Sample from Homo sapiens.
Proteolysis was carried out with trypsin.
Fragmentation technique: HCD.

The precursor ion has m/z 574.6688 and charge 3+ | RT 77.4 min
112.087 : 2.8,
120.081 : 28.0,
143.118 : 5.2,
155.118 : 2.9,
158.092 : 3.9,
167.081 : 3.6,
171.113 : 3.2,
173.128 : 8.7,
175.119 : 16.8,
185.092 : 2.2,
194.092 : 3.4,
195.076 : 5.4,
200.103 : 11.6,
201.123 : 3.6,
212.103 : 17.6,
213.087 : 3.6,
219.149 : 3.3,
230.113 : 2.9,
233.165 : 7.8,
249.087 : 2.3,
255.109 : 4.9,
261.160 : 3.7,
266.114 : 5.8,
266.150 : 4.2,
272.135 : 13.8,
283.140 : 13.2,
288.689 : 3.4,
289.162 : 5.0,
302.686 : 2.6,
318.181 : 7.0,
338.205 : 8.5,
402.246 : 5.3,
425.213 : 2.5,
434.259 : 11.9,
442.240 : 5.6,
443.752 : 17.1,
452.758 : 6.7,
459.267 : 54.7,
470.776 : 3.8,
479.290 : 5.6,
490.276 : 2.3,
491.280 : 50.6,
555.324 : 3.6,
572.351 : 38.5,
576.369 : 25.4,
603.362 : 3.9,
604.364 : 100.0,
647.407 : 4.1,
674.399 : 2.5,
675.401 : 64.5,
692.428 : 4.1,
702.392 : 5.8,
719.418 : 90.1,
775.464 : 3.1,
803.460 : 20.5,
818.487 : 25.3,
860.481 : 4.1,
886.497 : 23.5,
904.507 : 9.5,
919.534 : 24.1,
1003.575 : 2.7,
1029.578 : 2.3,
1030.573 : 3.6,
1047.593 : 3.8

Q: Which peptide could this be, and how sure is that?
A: [TMTpro]-EGIAQTVFLGLNR
Conf.: 99%
Not ruled out: none close

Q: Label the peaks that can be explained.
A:
112.087 → imm(R-17)
120.081 → imm(F)
143.118 → int GI-28
158.092 → y1-17
171.113 → int GI
173.128 → int TV-28
175.119 → y1
200.103 → int AQ
201.123 → int TV
212.103 → int QT-18
230.113 → int QT
233.165 → int FL-28
261.160 → int FL
272.135 → y2-17
289.162 → y2
318.181 → int FLG
402.246 → y3
434.259 → b1
442.240 → y4-17
459.267 → y4
491.280 → b2
555.324 → y5-17
572.351 → y5
576.369 → a3
604.364 → b3
647.407 → a4
675.401 → b4
702.392 → y6-17
719.418 → y6
775.464 → a5
803.460 → b5
818.487 → y7
886.497 → b6-18
904.507 → b6
919.534 → y8
1003.575 → b7
1029.578 → y9-18
1030.573 → y9-17
1047.593 → y9

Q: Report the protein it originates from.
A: Glutathione synthetase (GSS, P48637), residues 113 to 125.

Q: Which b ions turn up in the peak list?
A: b1, b2, b3, b4, b5, b6 and b7.

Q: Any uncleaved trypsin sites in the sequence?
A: No missed sites.